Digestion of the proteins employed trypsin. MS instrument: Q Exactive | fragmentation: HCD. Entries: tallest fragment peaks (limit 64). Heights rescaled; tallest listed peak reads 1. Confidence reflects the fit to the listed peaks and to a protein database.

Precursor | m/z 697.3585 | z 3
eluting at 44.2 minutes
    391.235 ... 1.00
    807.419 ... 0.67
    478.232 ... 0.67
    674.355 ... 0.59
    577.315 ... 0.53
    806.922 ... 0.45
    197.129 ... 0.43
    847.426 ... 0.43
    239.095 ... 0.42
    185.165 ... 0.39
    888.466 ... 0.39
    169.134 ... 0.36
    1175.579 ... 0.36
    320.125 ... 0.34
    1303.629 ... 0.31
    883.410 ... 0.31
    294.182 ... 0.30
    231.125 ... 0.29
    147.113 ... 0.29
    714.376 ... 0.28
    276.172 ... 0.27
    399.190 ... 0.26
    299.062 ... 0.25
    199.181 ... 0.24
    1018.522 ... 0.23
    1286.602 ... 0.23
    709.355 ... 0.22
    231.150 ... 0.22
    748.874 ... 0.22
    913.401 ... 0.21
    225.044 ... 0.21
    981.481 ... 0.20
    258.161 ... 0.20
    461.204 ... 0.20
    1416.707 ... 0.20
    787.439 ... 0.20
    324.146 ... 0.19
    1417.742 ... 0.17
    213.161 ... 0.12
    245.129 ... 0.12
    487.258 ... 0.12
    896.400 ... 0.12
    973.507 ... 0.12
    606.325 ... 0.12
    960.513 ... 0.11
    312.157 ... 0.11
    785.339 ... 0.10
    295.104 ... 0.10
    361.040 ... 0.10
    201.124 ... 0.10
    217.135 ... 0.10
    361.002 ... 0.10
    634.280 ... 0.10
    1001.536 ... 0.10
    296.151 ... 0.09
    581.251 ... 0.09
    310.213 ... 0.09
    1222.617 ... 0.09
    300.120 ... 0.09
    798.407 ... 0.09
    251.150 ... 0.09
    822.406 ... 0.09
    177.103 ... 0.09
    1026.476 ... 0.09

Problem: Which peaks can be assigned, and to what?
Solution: 147.113 -> y1 +K; 294.182 -> y2 +F; 391.235 -> y3 +P; 577.315 -> y4 +W; 714.376 -> y5 +H; 973.507 -> y7 +MK; 487.258 -> y7++; 1175.579 -> y9 +SD; 1303.629 -> y10 +Q; 1416.707 -> y11 +I; 806.922 -> y13++ +PV; 981.481 -> y16++ +FSD; 276.172 -> b2 +KF; 478.232 -> b4 +SD; 674.355 -> b6 +PV; 787.439 -> b7 +I; 1286.602 -> y10-NH3; 798.407 -> y13-NH3++; 258.161 -> b2-H2O; 461.204 -> b4-NH3; 748.874 -> b13-NH3++; 169.134 -> int. PV-CO; 185.165 -> int. VI-CO; 197.129 -> int. PV; 213.161 -> int. VI; 217.135 -> int. PF-CO; 245.129 -> int. PF; 296.151 -> int. HW-CO; 300.120 -> int. SDP; 310.213 -> int. PVI; 312.157 -> int. DPV; 324.146 -> int. HW; 399.190 -> int. SDPV; 807.419 -> y13++ isotope

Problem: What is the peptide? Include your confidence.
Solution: KFSDPVIQSDMKHWPFK
Confidence in the match: secure

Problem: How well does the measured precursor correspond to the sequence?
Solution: That is an error of +3.9 ppm, since the calculated m/z is 697.3558.

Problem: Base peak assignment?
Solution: The ion at m/z 391.235 is y3, corresponding to the last 3 residues (PFK), charge 1+.

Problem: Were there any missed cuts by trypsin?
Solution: 2; cleavage was missed after K1 and K12.